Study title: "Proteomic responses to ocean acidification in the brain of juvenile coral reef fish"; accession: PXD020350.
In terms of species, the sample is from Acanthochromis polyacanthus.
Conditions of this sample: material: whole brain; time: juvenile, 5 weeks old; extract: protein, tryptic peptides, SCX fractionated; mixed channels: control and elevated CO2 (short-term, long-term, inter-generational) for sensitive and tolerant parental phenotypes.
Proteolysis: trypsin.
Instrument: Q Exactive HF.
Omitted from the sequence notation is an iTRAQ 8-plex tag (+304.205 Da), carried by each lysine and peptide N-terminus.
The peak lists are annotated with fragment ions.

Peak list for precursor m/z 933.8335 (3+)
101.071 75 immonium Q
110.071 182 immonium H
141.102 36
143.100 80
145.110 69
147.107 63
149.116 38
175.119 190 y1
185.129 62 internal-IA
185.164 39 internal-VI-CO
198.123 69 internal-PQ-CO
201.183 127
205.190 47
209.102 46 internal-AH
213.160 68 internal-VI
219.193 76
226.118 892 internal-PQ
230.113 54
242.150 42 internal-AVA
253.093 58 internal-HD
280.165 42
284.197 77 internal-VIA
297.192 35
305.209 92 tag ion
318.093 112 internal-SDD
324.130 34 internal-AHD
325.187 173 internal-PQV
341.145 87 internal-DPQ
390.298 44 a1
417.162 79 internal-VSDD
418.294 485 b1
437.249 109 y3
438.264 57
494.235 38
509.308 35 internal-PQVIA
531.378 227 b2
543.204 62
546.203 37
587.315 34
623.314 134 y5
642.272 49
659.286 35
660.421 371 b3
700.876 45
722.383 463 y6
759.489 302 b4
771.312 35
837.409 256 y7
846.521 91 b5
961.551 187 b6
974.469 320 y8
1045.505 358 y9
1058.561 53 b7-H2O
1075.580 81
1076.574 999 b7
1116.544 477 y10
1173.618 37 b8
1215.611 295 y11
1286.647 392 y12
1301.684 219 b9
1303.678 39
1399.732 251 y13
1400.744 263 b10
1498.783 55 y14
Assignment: LLEVSDDPQVIAVAAHDVGEYVR
Conf.: 99%
Mods: only the fixed ones
Formula: C117[13C]7H199N32[15N]O40
Calculated mass: 2798.4757 Da
Bond coverage: 20 of 22
Measured neutral mass: 2798.479 Da